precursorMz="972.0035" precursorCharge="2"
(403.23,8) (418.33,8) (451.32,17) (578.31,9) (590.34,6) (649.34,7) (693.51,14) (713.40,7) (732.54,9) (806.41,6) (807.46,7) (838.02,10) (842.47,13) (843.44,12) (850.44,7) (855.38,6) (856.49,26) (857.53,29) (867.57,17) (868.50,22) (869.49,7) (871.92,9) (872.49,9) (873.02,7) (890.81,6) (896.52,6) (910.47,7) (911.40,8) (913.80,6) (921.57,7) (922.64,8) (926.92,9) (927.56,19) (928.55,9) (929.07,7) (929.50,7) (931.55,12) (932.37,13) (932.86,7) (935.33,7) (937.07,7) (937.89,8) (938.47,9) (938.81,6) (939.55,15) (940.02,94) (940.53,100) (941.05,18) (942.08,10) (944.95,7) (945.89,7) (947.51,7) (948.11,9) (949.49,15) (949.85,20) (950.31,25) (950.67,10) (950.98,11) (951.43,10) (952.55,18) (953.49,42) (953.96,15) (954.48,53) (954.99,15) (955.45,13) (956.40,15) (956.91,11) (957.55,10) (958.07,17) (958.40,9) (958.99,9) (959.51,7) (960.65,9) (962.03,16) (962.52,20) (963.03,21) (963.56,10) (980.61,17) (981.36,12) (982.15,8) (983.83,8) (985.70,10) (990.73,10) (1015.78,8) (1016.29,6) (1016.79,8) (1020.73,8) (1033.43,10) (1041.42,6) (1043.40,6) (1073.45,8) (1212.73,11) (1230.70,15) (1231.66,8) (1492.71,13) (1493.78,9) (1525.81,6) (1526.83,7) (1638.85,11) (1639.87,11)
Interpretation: (itraq8)-LFQYASTDM(ox)DK(itraq8) [0.90]
Elemental formula: C72[13C]14H135N19[15N]2O27S; Precursor mass error: -2.2 ppm; Intensity explained: 15%; Bond coverage: 6 of 10; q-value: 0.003; Order not shown by the fragments: F2-Q3, S6-D8, M9-D10
Peak labels:
b1+: 418.33
y1+: 451.32
b3+: 693.51
y3+: 713.40
b4+: 856.49
b5-NH3+: 910.47
b5+: 927.56
b5+ M+1: 928.55
precursor-H2O++: 963.03
b8-H2O+: 1212.73
b8+: 1230.70
b8+ M+1: 1231.66
b10+: 1492.71
b10+ M+1: 1493.78
y10+: 1525.81
y10+ M+1: 1526.83

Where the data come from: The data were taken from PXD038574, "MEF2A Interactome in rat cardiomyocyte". The sample was obtained from Rattus norvegicus. Sample conditions: strain: Sprague Dawley; material: primary neonatal cardiomyocytes; treatment: anti-Flag immunoprecipitation; medium: DMEM/F12 with 10% fetal bovine serum; mixed conditions: 3 Flag-MEF2A transfected and 3 non-transfected control IPs. The protease used was trypsin. The instrument was Orbitrap Fusion, and the fragmentation method was CID. The fragment scans are low resolution (about ±0.5 m/z).